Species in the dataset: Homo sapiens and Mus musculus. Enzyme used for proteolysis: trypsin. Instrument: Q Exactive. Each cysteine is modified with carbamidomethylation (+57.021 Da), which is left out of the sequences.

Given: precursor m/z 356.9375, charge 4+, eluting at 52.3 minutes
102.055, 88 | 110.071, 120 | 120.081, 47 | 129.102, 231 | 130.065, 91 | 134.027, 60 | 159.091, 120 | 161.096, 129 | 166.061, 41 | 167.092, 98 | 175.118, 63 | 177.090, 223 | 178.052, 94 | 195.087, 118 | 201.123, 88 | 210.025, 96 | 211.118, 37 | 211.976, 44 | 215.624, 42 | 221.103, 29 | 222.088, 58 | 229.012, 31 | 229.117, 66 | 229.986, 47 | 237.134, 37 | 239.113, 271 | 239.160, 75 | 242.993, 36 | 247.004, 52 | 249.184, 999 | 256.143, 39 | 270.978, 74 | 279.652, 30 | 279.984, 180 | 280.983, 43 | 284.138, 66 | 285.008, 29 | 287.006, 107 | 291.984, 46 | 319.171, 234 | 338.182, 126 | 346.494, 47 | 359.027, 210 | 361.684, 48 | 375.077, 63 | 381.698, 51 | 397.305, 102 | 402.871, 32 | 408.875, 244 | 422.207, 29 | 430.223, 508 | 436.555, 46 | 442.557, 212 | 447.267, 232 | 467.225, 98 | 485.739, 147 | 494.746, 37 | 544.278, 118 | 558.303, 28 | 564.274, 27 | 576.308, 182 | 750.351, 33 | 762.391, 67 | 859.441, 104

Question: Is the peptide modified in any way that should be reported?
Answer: Modifications to report: none.

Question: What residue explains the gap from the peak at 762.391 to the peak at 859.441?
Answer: The gap equals 97.050 and corresponds to proline (P), which has a residue mass of 97.053.

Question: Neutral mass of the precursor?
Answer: M = (m/z − 1.00728) × 4 = 1423.721 Da.

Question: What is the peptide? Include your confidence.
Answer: VTHVEPWEKGSR
P(correct): 99%

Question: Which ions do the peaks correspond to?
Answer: 175.12 (y(1)); 319.17 (y(3)); 447.27 (y(4)); 576.31 (y(5)); 762.39 (y(6)); 381.70 (y(6)^2); 859.44 (y(7)); 430.22 (y(7)^2); 494.75 (y(8)^2); 544.28 (y(9)^2); 408.88 (y(10)^3); 442.56 (y(11)^3); 201.12 (b(2)); 338.18 (b(3)); 215.62 (y(4)-NH3^2); 558.30 (y(5)-H2O); 279.65 (y(5)-H2O^2); 485.74 (y(8)-H2O^2); 467.23 (int(THVE)); 102.06 (imm(E)); 110.07 (imm(H)); 159.09 (imm(W))

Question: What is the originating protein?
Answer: Pre-mRNA-splicing factor 38B (PRPF38B, Q5VTL8, Homo sapiens), residues 93 to 104 (other genes whose proteins hold it: 1).